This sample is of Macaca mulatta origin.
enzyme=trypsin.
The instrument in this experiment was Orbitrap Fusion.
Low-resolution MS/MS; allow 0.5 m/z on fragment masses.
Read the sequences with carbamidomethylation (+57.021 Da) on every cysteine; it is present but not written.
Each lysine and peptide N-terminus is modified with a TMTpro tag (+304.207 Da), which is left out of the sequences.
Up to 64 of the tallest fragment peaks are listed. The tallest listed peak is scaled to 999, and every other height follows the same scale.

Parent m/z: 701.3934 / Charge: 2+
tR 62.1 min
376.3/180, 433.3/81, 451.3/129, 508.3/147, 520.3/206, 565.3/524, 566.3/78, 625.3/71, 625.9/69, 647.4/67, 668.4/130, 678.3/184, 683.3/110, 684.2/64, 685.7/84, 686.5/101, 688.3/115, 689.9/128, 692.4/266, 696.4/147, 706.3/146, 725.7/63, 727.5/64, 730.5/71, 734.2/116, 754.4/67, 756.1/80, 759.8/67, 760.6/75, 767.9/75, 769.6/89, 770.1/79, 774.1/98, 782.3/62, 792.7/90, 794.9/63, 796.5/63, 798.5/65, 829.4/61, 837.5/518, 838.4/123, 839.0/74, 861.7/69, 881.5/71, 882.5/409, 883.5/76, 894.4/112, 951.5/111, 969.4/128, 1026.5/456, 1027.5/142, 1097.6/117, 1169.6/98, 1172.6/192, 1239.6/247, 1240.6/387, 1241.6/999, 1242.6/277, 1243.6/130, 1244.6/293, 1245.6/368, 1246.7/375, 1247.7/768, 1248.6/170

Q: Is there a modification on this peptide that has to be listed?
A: No, none to report.

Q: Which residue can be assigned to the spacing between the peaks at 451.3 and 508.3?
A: The residue mass of glycine (G) is 57.0, which matches the gap of 57.0.

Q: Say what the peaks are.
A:
| m/z | ion |
|---|---|
| 451.3 | y1 |
| 508.3 | y2 |
| 565.3 | y3 |
| 696.4 | y4 |
| 882.5 | y5 |
| 969.4 | y6 |
| 1026.5 | y7 |
| 376.3 | b1 |
| 433.3 | b2 |
| 520.3 | b3 |
| 706.3 | b4 |
| 837.5 | b5 |
| 894.4 | b6 |
| 951.5 | b7 |
| 688.3 | b4-18 |
| 692.4 | precursor-18^2+ |
| 566.3 | y3 iso1 |
| 838.4 | b5 iso1 |
| 883.5 | y5 iso1 |
| 1027.5 | y7 iso1 |

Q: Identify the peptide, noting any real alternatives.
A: AGSWMGGK, near certain

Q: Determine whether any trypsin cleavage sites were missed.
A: Count: 0.

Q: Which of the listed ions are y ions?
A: y1, y2, y3, y4, y5, y6 and y7.

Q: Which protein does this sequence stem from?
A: Prostate-specific antigen (KLK3, P33619), residues 199 to 206; number of other genes with the same peptide: 2.